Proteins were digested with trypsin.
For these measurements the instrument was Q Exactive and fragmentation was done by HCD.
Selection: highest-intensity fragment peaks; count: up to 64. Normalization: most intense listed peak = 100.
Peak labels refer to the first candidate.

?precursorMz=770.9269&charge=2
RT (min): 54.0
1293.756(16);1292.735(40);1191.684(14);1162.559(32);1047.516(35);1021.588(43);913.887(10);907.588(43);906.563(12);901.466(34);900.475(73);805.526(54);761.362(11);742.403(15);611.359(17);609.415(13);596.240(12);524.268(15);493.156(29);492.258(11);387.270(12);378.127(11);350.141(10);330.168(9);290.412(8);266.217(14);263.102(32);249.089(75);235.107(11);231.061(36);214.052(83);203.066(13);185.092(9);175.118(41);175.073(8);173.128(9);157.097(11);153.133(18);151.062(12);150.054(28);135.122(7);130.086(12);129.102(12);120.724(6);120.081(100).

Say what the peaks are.
* 153.133 = y1
* 266.217 = y2
* 609.415 = y5
* 805.526 = y7
* 906.563 = y8
* 1021.588 = y9
* 1292.735 = y12
* 249.089 = b2
* 350.141 = b3
* 135.122 = y1-H2O
* 185.092 = b2-CH4SO

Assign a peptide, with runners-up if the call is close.
* TM[+15.9949]TGLDTPVLMVIK[+6.0201] | high, 99%

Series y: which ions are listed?
y1, y2, y5, y7, y8, y9 and y12.

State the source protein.
Oxidation resistance protein 1 (Oxr1, Q4KMM3), residues 747 to 760.

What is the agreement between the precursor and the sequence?
The mass error is +2.9 ppm, as the calculated m/z is 770.9247.